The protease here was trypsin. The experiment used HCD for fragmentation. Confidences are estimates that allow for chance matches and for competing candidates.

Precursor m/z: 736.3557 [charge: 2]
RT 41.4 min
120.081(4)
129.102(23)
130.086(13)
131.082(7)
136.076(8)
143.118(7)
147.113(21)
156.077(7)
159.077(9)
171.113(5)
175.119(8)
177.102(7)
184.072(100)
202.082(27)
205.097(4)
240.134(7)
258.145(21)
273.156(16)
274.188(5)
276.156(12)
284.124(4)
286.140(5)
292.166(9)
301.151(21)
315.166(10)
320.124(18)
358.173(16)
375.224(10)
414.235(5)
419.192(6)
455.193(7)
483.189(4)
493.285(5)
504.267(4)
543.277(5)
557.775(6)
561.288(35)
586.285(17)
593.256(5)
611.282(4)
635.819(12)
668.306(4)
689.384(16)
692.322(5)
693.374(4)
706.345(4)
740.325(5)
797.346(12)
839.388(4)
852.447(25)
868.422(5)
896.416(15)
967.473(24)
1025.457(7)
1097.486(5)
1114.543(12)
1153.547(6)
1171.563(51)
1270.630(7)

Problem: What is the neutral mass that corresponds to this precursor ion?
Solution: M = (m/z − 1.00728) × 2 = 1470.697 Da.

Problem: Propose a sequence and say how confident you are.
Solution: (carb)-SAVGFDYKGEVEK, secure

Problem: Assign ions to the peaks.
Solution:
b2-H2O: 184.072
y10: 1171.563
y5: 561.288
b2: 202.082
y7: 852.447
y8: 967.473
y1-H2O: 129.102
y2-H2O: 258.145
y1: 147.113
b3: 301.151
int(GFD): 320.124
y10(2+): 586.285
a3: 273.156
y6: 689.384
b4: 358.173
y1-NH3: 130.086
y11(2+): 635.819
y9: 1114.543
y2: 276.156
y3: 375.224
int(KGE): 315.166
int(YK): 292.166
imm. Y: 136.076
int(AV-CO): 143.118
int(GF-CO): 177.102
y11: 1270.630
y9(2+): 557.775
y10-H2O: 1153.547
int(VGFD): 419.192
y5-H2O: 543.277
int(AV): 171.113
int(KGEV): 414.235
b10: 1097.486
int(GEV): 286.140
y4: 504.267
int(GF): 205.097
imm. F: 120.081
int(GFDY): 483.189